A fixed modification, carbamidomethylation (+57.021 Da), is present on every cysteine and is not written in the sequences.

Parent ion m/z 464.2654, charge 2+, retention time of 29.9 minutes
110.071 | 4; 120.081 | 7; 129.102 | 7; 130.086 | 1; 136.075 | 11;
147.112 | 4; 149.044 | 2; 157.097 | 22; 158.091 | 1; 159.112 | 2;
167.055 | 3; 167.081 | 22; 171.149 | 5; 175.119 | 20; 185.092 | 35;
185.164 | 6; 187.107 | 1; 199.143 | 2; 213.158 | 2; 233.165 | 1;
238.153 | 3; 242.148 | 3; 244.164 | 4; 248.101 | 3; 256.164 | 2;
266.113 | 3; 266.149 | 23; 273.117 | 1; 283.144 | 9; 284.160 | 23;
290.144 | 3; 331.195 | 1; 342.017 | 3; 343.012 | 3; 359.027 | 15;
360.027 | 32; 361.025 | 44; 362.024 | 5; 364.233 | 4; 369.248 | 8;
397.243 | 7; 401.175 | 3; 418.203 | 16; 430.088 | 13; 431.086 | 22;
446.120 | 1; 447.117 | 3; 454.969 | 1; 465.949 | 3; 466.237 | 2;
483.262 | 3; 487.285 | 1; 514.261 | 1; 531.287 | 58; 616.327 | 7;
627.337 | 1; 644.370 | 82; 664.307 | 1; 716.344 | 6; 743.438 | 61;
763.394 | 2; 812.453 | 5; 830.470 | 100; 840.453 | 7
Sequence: PSVILQDR
P(correct): 99%
Next best: nothing close
Elemental formula: C40H70N12O13; Bonds covered: 7 of 7; Source protein: Cyclic AMP-responsive element-binding protein 3 (CREB3, O43889); Position in protein: 361-368; Residues whose order the peaks leave open: none
Marked peaks: y1 = 175.119 | y2 = 290.144 | y3 = 418.203 | y4 = 531.287 | y4²⁺ = 266.149 | y5 = 644.370 | y6 = 743.438 | y7 = 830.470 | b2 = 185.092 | b3 = 284.160 | b4 = 397.243 | y1-NH3 = 158.091 | y2-NH3 = 273.117 | y3-NH3 = 401.175 | y4-NH3 = 514.261 | y7-H2O = 812.453 | b2-H2O = 167.081 | a2 = 157.097 | a3 = 256.164 | a4 = 369.248 | internal SV-CO = 159.112 | internal VI-CO = 185.164 | internal SV = 187.107 | internal VI = 213.158 | internal LQ = 242.148

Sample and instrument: The material is from Homo sapiens. Tandem mass spectra were obtained by HCD.